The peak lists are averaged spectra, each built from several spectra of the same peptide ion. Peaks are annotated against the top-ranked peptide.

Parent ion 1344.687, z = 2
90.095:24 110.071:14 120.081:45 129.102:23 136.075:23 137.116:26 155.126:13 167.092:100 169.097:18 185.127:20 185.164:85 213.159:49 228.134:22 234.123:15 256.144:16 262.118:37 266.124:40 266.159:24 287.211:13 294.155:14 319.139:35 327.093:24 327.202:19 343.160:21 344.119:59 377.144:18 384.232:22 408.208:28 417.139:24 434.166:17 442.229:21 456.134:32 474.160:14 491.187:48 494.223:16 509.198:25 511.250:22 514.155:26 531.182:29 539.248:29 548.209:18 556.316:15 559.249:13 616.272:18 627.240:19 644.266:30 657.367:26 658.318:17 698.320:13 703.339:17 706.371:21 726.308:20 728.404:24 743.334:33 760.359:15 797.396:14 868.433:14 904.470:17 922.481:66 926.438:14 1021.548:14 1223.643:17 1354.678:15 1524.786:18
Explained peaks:
213.159: b2 +VI
327.202: b3 +N
442.229: b4 +D
703.339: b6 +NF
760.359: b7 +G
129.102: y1-H2O
539.248: b5-NH3
743.334: b7-NH3
185.164: a2
110.071: Imm-H
120.081: Imm-F
Best hit: VINDNFGIIEGLM[Carbamidomethyl]TTVH[Carbamidomethyl]ATTATQK
Estimated confidence: 0.40
Lower-ranked matches: VINDNFGIIEGLM[Carbamidomethyl]TTVHATTATQK[Carbamidomethyl] (confidence 0.10); VINDNFGIIE[Carbamidomethyl]GLM[Carbamidomethyl]TTVHATTATQK (confidence 0.05)
Too few site-determining ions to place the modification firmly.

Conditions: The biological material was derived from Escherichia coli. The fragmentation method was HCD.